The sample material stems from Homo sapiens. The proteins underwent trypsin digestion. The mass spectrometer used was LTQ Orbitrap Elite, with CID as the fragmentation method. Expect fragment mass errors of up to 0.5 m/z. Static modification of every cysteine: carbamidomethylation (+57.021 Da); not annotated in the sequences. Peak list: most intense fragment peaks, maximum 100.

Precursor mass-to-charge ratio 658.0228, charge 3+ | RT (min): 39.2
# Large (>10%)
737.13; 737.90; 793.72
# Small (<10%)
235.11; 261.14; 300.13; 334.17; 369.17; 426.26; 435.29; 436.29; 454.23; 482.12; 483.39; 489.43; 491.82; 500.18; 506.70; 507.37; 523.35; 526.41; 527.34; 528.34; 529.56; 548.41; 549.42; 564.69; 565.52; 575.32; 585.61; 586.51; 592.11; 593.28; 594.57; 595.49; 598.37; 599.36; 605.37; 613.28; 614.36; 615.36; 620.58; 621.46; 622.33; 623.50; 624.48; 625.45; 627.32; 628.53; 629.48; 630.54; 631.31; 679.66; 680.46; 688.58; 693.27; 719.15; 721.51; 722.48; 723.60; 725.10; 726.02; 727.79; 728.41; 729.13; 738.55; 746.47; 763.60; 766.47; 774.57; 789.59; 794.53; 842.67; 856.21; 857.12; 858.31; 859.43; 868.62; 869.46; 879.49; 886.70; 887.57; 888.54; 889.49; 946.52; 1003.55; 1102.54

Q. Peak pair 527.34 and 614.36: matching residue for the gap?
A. Difference 87.02, in line with serine (S) (residue mass 87.03).

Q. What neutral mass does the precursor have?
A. The value is 1971.047 Da, the product of (m/z − 1.00728) and 3.

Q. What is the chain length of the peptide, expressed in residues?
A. 19 residues in total.

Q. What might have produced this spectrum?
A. EAGELPTSPLHLLSPGTPR, probability 99%

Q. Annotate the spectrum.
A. 527.34 y5, 614.36 y6, 594.57 y11^2, 688.58 y13^2, 737.13 y14^2, 491.82 y14^3, 793.72 y15^2, 529.56 y15^3, 886.70 y17^2, 500.18 b5, 623.50 b12^2, 369.17 b4-H2O, 528.34 y5 M+1, 615.36 y6 M+1

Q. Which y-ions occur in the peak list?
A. y5, y6, y11, y13, y14, y15 and y17.

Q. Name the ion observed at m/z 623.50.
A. m/z 623.50, ion b12^2, the first 12 residues (EAGELPTSPLHL), charge 2+.

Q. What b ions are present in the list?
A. b5 and b12.